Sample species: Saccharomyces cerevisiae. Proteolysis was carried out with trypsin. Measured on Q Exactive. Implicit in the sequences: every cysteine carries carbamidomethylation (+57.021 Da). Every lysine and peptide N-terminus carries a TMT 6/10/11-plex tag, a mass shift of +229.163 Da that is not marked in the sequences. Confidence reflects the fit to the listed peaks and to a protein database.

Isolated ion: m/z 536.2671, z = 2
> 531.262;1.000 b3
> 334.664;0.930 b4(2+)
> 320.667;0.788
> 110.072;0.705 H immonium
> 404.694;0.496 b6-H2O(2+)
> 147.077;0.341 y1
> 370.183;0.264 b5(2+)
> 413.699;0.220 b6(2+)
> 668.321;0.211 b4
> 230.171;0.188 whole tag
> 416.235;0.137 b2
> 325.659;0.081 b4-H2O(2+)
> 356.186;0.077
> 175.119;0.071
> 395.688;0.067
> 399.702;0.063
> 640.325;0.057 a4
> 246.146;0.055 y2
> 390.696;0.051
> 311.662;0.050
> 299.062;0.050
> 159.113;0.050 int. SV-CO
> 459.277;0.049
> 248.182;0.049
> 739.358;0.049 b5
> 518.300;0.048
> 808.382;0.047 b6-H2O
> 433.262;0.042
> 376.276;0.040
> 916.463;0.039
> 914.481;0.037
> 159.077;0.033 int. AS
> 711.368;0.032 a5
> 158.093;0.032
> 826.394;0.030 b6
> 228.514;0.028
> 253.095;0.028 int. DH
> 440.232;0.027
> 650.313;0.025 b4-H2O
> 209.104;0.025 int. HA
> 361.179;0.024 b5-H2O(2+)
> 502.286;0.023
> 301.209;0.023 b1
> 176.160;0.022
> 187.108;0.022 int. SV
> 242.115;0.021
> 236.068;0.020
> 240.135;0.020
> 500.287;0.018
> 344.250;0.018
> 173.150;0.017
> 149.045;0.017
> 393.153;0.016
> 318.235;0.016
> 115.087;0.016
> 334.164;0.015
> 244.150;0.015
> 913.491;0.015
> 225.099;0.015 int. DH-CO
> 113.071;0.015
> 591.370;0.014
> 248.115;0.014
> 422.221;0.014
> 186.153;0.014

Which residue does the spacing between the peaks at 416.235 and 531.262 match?
It works out to 115.027, which fits aspartate (D) (residue mass 115.027).

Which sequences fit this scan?
ADDHASVQ, near certain, 99%